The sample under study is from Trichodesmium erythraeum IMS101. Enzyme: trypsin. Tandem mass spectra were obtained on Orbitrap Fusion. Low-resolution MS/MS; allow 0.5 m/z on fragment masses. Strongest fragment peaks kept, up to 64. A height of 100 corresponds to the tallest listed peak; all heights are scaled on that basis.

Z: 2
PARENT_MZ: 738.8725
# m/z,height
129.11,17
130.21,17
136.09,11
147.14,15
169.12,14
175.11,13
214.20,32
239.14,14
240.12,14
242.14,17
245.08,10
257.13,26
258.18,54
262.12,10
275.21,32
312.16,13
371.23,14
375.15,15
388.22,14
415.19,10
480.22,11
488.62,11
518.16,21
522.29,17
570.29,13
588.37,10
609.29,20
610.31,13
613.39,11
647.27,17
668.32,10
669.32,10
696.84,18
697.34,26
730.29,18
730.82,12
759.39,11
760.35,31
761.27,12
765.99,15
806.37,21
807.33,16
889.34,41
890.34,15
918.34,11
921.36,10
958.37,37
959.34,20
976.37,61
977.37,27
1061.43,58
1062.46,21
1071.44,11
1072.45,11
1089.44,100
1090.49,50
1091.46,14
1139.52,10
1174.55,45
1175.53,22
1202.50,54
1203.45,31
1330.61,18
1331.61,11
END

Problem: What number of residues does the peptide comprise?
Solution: The peptide is 12 residues long.

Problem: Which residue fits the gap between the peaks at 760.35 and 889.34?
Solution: Difference 128.99, in line with glutamate (E) (residue mass 129.04).

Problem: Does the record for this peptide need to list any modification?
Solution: No modifications to list.

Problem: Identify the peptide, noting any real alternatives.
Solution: DRMDELESLIQK
Match probability: 0.99

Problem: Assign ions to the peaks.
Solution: y1-H2O = 129.11; y1 = 147.14; y2-H2O = 257.13; y2 = 275.21; y3-NH3 = 371.23; a3 = 375.15; y3 = 388.22; b4 = 518.16; y5-H2O = 570.29; y5 = 588.37; b5 = 647.27; b6 = 760.35; b6 13C = 761.27; b7 = 889.34; b7 13C = 890.34; b8-H2O = 958.37; b8 = 976.37; b8 13C = 977.37; b9-H2O = 1071.44; b9 = 1089.44; b9 13C = 1090.49; b10 = 1202.50; b10 13C = 1203.45; b11 = 1330.61; b11 13C = 1331.61

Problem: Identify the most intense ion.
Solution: The peak at m/z 1089.44 belongs to b9, i.e. the first 9 residues (DRMDELESL), charge 1+.

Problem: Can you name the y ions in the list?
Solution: y1, y2, y3 and y5.

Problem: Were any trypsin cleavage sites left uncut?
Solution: 1 in total, after R2.

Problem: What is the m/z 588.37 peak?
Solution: m/z 588.37: y5, the last 5 residues (SLIQK), charge 1+.